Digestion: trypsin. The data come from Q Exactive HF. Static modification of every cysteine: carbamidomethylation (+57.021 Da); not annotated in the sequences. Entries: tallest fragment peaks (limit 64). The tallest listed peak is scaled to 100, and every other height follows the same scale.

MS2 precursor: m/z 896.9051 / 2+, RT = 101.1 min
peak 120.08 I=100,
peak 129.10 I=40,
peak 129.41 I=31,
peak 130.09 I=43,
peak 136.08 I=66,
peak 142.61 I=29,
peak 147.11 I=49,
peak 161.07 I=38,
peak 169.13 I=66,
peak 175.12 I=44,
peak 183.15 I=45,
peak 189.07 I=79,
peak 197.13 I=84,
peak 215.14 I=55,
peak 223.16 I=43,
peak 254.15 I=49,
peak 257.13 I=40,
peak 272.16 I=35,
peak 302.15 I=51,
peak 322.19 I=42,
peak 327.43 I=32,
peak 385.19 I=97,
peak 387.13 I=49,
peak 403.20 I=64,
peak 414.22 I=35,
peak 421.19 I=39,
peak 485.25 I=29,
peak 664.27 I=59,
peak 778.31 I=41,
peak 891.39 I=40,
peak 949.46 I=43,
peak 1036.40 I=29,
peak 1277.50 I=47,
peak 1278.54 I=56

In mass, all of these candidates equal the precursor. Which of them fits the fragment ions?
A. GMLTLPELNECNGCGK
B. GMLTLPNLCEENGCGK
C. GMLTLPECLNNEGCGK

C, peptide GMLTLPECLNNEGCGK. Count the b and y ions that match: 6 for A, 7 for B and 9 for C.

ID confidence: 99%
Peak identities: 147.11 y1, 421.19 y4, 664.27 y6, 778.31 y7, 891.39 y8, 1277.50 y11, 189.07 b2, 302.15 b3, 403.20 b4, 129.10 y1-18, 130.09 y1-17, 385.19 b4-18, 161.07 a2, 387.13 int. PEC